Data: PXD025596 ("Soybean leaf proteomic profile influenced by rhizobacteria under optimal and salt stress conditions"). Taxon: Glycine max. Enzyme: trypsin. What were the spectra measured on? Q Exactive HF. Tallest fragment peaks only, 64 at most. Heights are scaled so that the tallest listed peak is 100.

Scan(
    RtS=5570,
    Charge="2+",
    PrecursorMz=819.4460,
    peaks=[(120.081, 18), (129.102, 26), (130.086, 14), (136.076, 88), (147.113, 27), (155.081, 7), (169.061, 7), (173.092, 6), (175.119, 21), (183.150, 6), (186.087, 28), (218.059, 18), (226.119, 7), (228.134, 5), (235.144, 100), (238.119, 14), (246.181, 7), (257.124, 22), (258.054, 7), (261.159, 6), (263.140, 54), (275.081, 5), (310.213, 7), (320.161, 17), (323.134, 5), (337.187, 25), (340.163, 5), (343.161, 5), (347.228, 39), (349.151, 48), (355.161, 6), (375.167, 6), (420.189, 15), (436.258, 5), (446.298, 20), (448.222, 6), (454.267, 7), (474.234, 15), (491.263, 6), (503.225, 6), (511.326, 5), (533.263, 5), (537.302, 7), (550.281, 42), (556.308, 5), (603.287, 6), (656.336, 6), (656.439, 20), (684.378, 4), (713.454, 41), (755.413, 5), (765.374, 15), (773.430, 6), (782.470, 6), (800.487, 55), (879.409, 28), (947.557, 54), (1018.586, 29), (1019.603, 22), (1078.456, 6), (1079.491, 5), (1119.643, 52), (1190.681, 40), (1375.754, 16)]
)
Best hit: VYGQATAFSGPIVTVK (prob. 99%)
PTMs: none; Calculated mass: 1636.8825 Da; Explained intensity: 71%; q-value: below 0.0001; Residues the ladder does not order: V1-Y2, P11-I12
Peak identities:
120.081: imm. F
129.102: y1-H2O+
130.086: y1-NH3+
136.076: imm. Y
147.113: y1+
155.081: internal-GP
173.092: internal-AT
186.087: internal-GQ
235.144: a2+
246.181: y2+
257.124: internal-GQA
263.140: b2+
310.213: internal-PIV
320.161: b3+
347.228: y3+
349.151: internal-YGQ
420.189: internal-YGQA
446.298: y4+
448.222: b4+
656.439: y6+
713.454: y7+
782.470: y8-H2O+
800.487: y8+
947.557: y9+
1018.586: y10+
1119.643: y11+
1190.681: y12+
1375.754: y14+